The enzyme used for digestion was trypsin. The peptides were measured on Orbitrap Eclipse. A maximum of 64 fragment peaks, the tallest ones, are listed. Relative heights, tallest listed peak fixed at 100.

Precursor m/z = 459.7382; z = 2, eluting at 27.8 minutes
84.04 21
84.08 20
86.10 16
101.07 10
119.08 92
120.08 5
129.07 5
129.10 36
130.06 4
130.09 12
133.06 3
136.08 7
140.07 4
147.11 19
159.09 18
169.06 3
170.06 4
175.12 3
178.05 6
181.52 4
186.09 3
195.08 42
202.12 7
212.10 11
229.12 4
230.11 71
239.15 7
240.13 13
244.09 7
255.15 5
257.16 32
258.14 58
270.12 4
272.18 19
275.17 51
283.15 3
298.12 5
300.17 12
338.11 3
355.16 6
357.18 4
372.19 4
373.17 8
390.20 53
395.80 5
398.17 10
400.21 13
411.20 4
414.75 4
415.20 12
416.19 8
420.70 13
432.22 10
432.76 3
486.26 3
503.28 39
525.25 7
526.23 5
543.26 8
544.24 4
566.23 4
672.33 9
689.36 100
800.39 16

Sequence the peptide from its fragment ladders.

Precursor m/z = 459.7382, charge = 2+, neutral mass = 917.462 Da.

y-ion ladder, read starting at the C-terminus, from H2O plus a proton (19.018):
y1 147.11: +128.09 = K
y2 275.17: +128.06 = Q
y3 390.20: +115.03 = D
y4 503.28: +113.08 = L/I
y5 689.36: +186.08 = W
Subtracting the last y ion from MH+: 229.11 = a gap that may be Q + T (this step gives no order)

b series read N-terminus first; origin at a proton (1.007):
b2 230.11: +229.10 = a gap that may be Q + T (this step gives no order)
b3 416.19: +186.08 = W

These steps get as far as <229.10>WLDQK, leaving the gaps open. L stands for leucine or isoleucine, which have the same mass.

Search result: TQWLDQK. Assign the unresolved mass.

229.10 = TQ (calculated 229.106)
Calculated mass 917.461 Da; observed 917.462 Da.

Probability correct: 99%
Assigned peaks: Q-NH3 immonium 84.04, K-NH3 immonium 84.08, L/I immonium 86.10, Q immonium 101.07, y1-H2O 129.10, y1-NH3 130.09, y1 147.11, W immonium 159.09, a2 202.12, b2-H2O 212.10, internal LD 229.12, b2 230.11, internal DQ 244.09, y2-H2O 257.16, y2-NH3 258.14, internal WL-CO 272.18, y2 275.17, internal WL 300.17, internal LDQ 357.18, y3-H2O 372.19, y3-NH3 373.17, y3 390.20, y6-H2O²⁺ 400.21, internal WLD 415.20, b3 416.19, y4-NH3 486.26, y4 503.28, internal QWLD 543.26, y5-NH3 672.33, y5 689.36, y6-NH3 800.39